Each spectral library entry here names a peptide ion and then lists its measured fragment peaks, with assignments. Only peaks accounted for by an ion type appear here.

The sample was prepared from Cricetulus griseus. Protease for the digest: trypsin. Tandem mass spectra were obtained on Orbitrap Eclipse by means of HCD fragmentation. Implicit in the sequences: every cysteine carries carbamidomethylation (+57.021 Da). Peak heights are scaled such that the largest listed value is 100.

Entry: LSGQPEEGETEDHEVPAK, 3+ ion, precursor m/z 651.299
783.847 -- 100.0 <y14^2>
315.202 -- 45.6 <y3>
201.123 -- 28.0 <b2>
173.128 -- 19.3 <a2>
273.119 -- 12.9 <int SGQ>
386.203 -- 12.3 <b4>
1211.551 -- 11.3 <y11>
774.841 -- 10.5 <y14-H2O^2>
1025.488 -- 9.5 <y9>
670.798 -- 9.2 <y12^2>
356.145 -- 9.0 <int PEE>
1340.589 -- 8.2 <y12>
240.134 -- 7.5 <b3-H2O>
735.319 -- 6.9 <y13^2>
414.271 -- 6.8 <y4>
1566.693 -- 6.7 <y14>
680.371 -- 6.6 <y6>
606.277 -- 5.7 <y11^2>
919.907 -- 5.1 <y17^2>
358.209 -- 4.4 <a4>
839.366 -- 4.3 <y15-NH3^2>
795.397 -- 4.1 <y7>
726.312 -- 3.6 <y13-H2O^2>
876.882 -- 3.5 <y16^2 isotope>
924.441 -- 3.4 <y8>
218.150 -- 3.1 <y2>
513.245 -- 2.9 <y9^2>
876.388 -- 2.8 <y16^2>
268.165 -- 2.6 <int VPA>
1322.591 -- 2.3 <y12-H2O>
368.191 -- 2.3 <b4-H2O>
1469.625 -- 2.3 <y13>
867.880 -- 2.2 <b16^2>
P(correct): 99%

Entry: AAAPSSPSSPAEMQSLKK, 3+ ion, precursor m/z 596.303
525.267 -- 100.0 <y15^3>
651.836 -- 82.3 <y12^2>
787.399 -- 70.3 <y15^2>
695.351 -- 49.4 <y13^2>
214.118 -- 33.8 <b3>
738.871 -- 32.2 <y14^2>
1031.557 -- 26.0 <y9>
254.113 -- 25.4 <int PSS-H2O>
1302.674 -- 22.5 <y12>
823.410 -- 20.6 <y16^2 isotope>
863.451 -- 19.6 <y7>
686.348 -- 19.3 <y13-H2O^2>
380.198 -- 18.7 <b5-H2O>
516.279 -- 17.2 <y9^2>
822.912 -- 17.0 <y16^2>
272.123 -- 16.7 <int PSS>
1118.591 -- 13.5 <y10>
1205.627 -- 10.5 <y11>
475.327 -- 10.2 <y4>
729.867 -- 10.2 <y14-H2O^2>
778.885 -- 10.1 <y15-NH3^2>
240.133 -- 10.0 <int AAP>
258.179 -- 8.2 <y2-NH3>
P(correct): 99%

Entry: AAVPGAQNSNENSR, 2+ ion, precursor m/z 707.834
587.264 -- 100.0 <y11^2>
1173.519 -- 29.3 <y11>
1076.466 -- 9.3 <y10>
578.750 -- 7.8 <y11-NH3^2>
820.351 -- 7.6 <y7>
636.799 -- 6.1 <y12^2>
948.414 -- 4.8 <y8>
354.177 -- 4.0 <int PGAQ>
155.081 -- 3.7 <int PG>
1019.447 -- 3.5 <y9>
197.127 -- 3.3 <int VP>
226.119 -- 3.2 <int PGA>
578.256 -- 2.7 <y11-H2O^2>
376.194 -- 2.5 <y3>
242.150 -- 2.4 <b3>
619.280 -- 2.1 <y5>
1156.485 -- 1.3 <y11-NH3>
465.706 -- 1.2 <y8-H2O^2>
505.236 -- 1.2 <y4>
P(correct): 99%

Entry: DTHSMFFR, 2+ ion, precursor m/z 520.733
110.071 -- 100.0 <Imm-H>
687.327 -- 45.5 <y5>
412.697 -- 36.2 <y6^2>
120.080 -- 20.8 <Imm-F>
175.118 -- 13.9 <y1>
403.691 -- 13.0 <y6-H2O^2>
600.296 -- 12.7 <y4>
824.388 -- 8.5 <y6>
511.730 -- 6.7 <p-H2O^2>
463.217 -- 6.5 <y7^2>
189.086 -- 5.9 <a2>
469.256 -- 4.4 <y3>
336.131 -- 4.1 <b3-H2O>
158.093 -- 4.1 <y1-NH3>
322.186 -- 3.3 <y2>
P(correct): 99%

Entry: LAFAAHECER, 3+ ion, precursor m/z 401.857
157.133 -- 100.0 <a2>
185.128 -- 31.7 <b2>
545.745 -- 9.3 <y9^2>
365.649 -- 8.8 <y5^2>
175.118 -- 6.3 <y1>
436.687 -- 4.7 <y7^2>
510.221 -- 4.6 <y8^2>
730.288 -- 3.7 <y5>
P(correct): 99%

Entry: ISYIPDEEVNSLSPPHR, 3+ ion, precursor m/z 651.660
506.281 -- 100.0 <y4>
738.855 -- 86.0 <y13^2>
346.176 -- 74.6 <b3-H2O>
593.314 -- 74.0 <y5>
907.472 -- 58.5 <y8>
201.123 -- 38.7 <b2>
471.171 -- 37.3 <int PDEE>
364.187 -- 33.6 <b3>
793.422 -- 30.7 <y7>
706.399 -- 25.1 <y6>
173.128 -- 24.5 <a2>
570.237 -- 21.7 <int PDEEV>
1006.539 -- 21.5 <y9>
342.128 -- 20.2 <int PDE>
175.119 -- 19.6 <y1>
1477.693 -- 19.3 <y13 isotope>
1476.698 -- 18.5 <y13>
409.228 -- 18.3 <y3>
730.346 -- 16.3 <y13-NH3^2>
795.408 -- 13.7 <y14^2>
684.283 -- 12.0 <int PDEEVN>
729.855 -- 9.5 <y13-H2O^2>
245.130 -- 9.3 <y4-NH3^2>
1264.622 -- 9.1 <y11>
P(correct): 99%